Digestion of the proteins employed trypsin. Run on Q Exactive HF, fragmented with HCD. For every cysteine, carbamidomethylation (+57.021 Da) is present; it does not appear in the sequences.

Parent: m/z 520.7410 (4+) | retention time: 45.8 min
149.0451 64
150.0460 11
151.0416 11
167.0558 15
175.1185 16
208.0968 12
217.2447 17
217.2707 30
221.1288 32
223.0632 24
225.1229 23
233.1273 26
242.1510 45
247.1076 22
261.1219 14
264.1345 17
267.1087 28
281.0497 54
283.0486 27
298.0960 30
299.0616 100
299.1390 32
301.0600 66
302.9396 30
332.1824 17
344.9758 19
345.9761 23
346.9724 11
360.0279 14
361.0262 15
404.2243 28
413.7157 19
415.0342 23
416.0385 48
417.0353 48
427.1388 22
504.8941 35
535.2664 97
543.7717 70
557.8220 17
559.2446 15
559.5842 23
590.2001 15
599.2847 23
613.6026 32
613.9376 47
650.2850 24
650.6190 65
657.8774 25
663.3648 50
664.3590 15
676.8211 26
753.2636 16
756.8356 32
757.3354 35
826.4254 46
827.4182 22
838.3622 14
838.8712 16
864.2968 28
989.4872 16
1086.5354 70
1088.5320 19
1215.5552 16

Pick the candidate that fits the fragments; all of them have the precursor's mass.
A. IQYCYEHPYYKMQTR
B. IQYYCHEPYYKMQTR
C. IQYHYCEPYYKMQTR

B; IQYYCHEPYYKMQTR. Matched b and y ions per candidate: 17 for A, 19 for B and 16 for C.

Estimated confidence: 0.99
Matched peaks: 535.2664 [y4]; 1086.5354 [y8]; 543.7717 [y8^2+]; 663.3648 [y5]; 613.9376 [y13^3+ 13C]; 826.4254 [y6]; 242.1510 [b2]; 504.8941 [y11^3+]; 757.3354 [y11^2+ 13C]; 613.6026 [y13^3+]; 756.8356 [y11^2+]; 404.2243 [y3]; 676.8211 [y10^2+]; 599.2847 [y9-H2O^2+]; 225.1229 [b2-NH3]; 559.5842 [b12^3+]; 427.1388 [internal-CHE]; 413.7157 [y6^2+]; 332.1824 [y5^2+]; 989.4872 [y7]; 838.8712 [b12^2+]; 175.1185 [y1]; 559.2446 [y12^3+]; 590.2001 [internal-YCHE]; 838.3622 [y12^2+]